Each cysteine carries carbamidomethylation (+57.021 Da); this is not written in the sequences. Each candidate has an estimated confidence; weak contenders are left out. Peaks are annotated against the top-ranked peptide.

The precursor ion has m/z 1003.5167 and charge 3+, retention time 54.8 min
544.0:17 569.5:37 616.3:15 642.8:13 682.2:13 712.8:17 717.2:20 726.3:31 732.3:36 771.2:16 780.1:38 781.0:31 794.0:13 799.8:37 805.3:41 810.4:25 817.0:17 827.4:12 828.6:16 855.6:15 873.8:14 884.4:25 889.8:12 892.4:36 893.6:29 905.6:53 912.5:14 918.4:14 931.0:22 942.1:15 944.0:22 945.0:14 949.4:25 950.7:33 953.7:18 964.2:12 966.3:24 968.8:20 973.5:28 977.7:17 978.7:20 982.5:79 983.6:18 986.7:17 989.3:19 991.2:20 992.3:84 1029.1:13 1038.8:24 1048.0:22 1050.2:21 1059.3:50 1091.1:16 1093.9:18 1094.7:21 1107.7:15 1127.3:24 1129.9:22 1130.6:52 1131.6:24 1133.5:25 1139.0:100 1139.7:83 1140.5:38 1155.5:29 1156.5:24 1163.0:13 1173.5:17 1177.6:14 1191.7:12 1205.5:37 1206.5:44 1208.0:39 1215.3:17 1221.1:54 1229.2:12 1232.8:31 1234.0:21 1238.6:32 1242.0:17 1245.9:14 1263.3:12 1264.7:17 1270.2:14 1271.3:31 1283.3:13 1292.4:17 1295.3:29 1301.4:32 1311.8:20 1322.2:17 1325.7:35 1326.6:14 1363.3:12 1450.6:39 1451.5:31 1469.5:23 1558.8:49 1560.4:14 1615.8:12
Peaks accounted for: 569.5: y5 | 892.4: y8 +PLL | 949.4: y9 +G | 544.0: y10 2+ +H | 1173.5: y11 +S | 1450.6: y14 +GYG | 726.3: y14 2+ | 1139.0: y21 2+ | 1208.0: y22 2+ +H | 732.3: b7 | 1558.8: b14 | 780.1: b14 2+ | 1615.8: b15 +G | 889.8: b16 2+ +Y | 918.4: b17 2+ +G | 1059.3: b20 2+ +SHG | 1107.7: b21 2+ +P | 1325.7: b25 2+ | 1133.5: b11-NH3 | 1451.5: y14 isotope
Proposed peptides:
* [Gln->pyro-Glu]-QAILGEHPSSFRHDGYGSHGPLLPLPSR, probability 90%
Modifications: cyclisation to pyroglutamate on the N-terminus
Chemical formula: C135H202N40O39
Monoisotopic mass: 3007.5053 Da
Precursor error: +7.6 ppm
Matched intensity: 25%
Source protein: Heterogeneous nuclear ribonucleoprotein L-like (HNRNPLL, Q8WVV9)
Protein's organism: Homo sapiens
Precursor neutral mass: 3007.528 Da
Order taken from the database: Q1-E6, P8-D14, P24-L25, P26-R28

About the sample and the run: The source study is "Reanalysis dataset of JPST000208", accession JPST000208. Taxon: Homo sapiens. Enzyme used for proteolysis: trypsin. Instrument used: LTQ Orbitrap Velos. Low-resolution MS/MS; allow 0.5 m/z on fragment masses.